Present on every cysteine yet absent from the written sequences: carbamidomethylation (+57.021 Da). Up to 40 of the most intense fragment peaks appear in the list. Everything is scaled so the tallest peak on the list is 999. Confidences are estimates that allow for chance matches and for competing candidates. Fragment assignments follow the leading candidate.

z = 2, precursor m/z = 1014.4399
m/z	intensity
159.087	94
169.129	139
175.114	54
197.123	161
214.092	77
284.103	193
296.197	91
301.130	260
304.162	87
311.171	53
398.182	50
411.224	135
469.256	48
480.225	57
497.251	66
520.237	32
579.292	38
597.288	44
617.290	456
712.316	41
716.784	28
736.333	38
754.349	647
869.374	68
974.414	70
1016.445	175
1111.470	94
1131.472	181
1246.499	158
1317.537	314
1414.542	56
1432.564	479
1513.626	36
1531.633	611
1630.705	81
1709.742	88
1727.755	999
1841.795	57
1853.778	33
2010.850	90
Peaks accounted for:
- y2, 304.162
- y4, 520.237
- y5, 617.290
- y6, 754.349
- y7, 869.374
- y8, 1016.445
- y9, 1131.472
- y10, 1246.499
- y11, 1317.537
- y12, 1432.564
- y12(2+), 716.784
- y13, 1531.633
- y14, 1630.705
- y15, 1727.755
- y16, 1841.795
- b2, 301.130
- b3, 398.182
- b4, 497.251
- b16, 1853.778
- y6-H2O, 736.333
- y12-H2O, 1414.542
- y13-H2O, 1513.626
- y15-H2O, 1709.742
- b2-NH3, 284.103
- b4-NH3, 480.225
- b5-NH3, 579.292
- a4, 469.256
- internal PVV, 296.197
- internal NPV, 311.171
- internal PVVD, 411.224
- internal PVVDAD, 597.288
Sequences that fit:
1. WNPVVDADDFDHPSEER (confident, 99%)
PTMs: none | Elemental formula: C88H122N24O32 | Species: Streptomyces rimosus | Observed mass: 2026.865 Da

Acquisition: organism=Streptomyces rimosus subsp. rimosus. Experimental condition: material: cells. Digested with trypsin. Instrument: Q Exactive HF. The software merged each recognised isotope cluster into one peak at charge 1.